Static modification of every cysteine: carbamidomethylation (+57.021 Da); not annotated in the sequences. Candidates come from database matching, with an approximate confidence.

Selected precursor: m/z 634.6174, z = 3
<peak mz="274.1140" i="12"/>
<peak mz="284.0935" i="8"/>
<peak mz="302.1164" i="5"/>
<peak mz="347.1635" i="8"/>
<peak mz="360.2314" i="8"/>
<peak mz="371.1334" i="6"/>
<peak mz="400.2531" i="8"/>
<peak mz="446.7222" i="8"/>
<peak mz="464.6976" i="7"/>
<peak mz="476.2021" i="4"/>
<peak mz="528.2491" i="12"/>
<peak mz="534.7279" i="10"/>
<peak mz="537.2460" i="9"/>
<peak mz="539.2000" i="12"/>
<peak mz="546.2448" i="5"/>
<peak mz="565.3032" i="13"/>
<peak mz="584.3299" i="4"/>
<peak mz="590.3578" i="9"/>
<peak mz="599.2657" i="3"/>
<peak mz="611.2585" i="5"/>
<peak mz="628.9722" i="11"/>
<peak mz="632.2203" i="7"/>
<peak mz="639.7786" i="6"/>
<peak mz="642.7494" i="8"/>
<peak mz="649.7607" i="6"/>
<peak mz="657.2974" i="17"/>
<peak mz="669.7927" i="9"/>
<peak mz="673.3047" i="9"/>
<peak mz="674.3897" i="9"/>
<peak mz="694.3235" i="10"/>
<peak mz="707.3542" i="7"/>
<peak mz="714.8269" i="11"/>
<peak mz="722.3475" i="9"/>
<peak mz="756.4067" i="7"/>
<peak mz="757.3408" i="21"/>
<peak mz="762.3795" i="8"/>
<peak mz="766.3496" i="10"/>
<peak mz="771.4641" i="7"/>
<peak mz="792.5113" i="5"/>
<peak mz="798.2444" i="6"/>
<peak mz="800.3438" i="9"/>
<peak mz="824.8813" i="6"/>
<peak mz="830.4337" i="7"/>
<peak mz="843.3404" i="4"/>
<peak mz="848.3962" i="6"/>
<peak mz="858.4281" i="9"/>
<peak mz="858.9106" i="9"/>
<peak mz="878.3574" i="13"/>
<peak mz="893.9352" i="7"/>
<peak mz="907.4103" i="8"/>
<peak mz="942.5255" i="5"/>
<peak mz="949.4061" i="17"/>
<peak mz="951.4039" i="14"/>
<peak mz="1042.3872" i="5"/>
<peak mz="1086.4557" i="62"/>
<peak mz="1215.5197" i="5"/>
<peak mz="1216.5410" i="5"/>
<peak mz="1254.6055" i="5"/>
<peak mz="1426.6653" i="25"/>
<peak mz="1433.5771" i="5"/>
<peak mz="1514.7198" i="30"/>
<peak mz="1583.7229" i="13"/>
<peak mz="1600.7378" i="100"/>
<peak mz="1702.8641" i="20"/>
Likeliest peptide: DWSSIVQHACELEGDR (0.80); else other (0.20)
Precursor neutral mass: 1900.830 Da
What each peak is:
- 274.1140: a2
- 302.1164: b2
- 347.1635: y3
- 371.1334: b3-H2O
- 476.2021: y4
- 534.7279: y9-H2O^2
- 657.2974: y11^2
- 878.3574: y7
- 949.4061: y8
- 1086.4557: y9
- 1426.6653: b12
- 1583.7229: y14-NH3
- 1600.7378: y14

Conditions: The sample analysed here came from Mus musculus. Sample conditions: material: sperm from caudal epididymis; time: 8 weeks old; multiplexed genotypes: Tmem232 knockout and wild type. Digest: trypsin. Instrument = timsTOF Pro. Charge deconvolution was applied to those fragments whose charge was readable.